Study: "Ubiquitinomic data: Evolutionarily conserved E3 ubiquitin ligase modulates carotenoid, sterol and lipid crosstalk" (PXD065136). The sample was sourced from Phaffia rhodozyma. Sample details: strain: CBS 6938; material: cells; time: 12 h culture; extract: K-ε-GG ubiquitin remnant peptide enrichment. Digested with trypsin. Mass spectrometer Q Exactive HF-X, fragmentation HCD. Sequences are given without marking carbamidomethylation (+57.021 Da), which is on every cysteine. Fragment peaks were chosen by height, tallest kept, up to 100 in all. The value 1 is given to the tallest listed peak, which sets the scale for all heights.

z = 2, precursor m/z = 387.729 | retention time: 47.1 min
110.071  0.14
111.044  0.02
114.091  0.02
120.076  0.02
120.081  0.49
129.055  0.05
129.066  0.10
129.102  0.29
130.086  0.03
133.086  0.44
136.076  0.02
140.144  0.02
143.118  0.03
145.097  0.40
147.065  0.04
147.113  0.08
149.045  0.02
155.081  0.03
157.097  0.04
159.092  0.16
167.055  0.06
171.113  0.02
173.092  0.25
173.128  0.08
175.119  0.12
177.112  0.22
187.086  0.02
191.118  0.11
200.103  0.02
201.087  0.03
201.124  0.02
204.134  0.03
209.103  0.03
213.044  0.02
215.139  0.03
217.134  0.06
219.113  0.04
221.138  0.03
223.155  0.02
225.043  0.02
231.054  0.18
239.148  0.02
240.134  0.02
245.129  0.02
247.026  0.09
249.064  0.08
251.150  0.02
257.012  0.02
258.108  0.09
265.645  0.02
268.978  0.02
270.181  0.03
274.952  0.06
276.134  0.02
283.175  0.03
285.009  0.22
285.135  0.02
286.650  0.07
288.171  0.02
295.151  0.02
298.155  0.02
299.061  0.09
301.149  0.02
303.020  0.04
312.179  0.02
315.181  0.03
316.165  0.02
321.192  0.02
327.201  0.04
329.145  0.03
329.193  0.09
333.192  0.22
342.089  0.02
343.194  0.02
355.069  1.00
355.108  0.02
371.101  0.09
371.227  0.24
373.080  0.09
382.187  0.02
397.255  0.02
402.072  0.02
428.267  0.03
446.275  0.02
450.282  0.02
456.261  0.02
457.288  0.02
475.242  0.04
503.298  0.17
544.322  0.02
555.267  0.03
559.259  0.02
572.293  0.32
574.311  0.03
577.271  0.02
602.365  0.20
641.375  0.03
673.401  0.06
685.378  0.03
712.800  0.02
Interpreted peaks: 129.102 [y1-H2O] | 130.086 [y1-NH3] | 145.097 [a2] | 147.113 [y1] | 155.081 [b2-H2O] | 159.092 [immonium W] | 173.092 [b2] | 270.181 [int VGI] | 315.181 [y2-H2O] | 316.165 [y2-NH3] | 333.192 [y2] | 428.267 [y3-H2O] | 446.275 [y3] | 456.261 [int VGIW] | 503.298 [y4] | 602.365 [y5] | 673.401 [y6]
Candidate peptides: {"TAVGIWK": "confident"}
Modified residues: none
Formula: C37H59N9O9
Explained intensity: 26%
Bond coverage: 6 of 6
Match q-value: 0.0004
Species: Phaffia rhodozyma
Neutral mass: 773.443 Da